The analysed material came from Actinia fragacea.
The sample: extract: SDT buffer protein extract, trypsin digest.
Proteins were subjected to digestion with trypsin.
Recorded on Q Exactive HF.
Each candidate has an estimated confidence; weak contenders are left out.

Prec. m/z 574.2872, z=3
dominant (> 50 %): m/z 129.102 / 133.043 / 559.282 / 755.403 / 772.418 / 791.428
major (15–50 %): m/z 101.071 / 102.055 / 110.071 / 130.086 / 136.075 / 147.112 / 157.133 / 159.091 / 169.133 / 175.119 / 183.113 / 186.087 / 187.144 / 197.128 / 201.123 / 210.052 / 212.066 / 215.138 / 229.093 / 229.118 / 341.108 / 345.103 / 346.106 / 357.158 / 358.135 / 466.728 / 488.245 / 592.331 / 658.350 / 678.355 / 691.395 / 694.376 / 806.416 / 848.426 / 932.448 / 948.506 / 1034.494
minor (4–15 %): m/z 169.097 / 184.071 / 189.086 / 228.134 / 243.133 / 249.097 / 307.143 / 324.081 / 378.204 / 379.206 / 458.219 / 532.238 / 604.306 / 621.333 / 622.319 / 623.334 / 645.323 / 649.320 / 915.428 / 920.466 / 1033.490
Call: QHLLEGQC(cam)PVAPSER
Chance of being right: 0.99
PTMs: carbamidomethylation on C8
Formula: C72H117N23O24S
Theoretical neutral mass: 1719.8363 Da
Intensity explained: 33%
Cleavages seen: 9 of 14
Residues the ladder does not order: Q1-L3, L4-E5, P12-E14
Peak annotations: 175.12: y1, 488.25: y4, 559.28: y5, 658.35: y6, 755.40: y7, 378.20: y7++, 915.43: y8, 458.22: y8++, 379.21: b3, 621.33: b5, 678.36: b6, 806.42: b7, 249.10: b2-NH3, 604.31: b5-NH3, 101.07: a1, 357.16: internal C(cam)PV, 102.06: Imm-E, 110.07: Imm-H, 133.04: Imm-C(cam)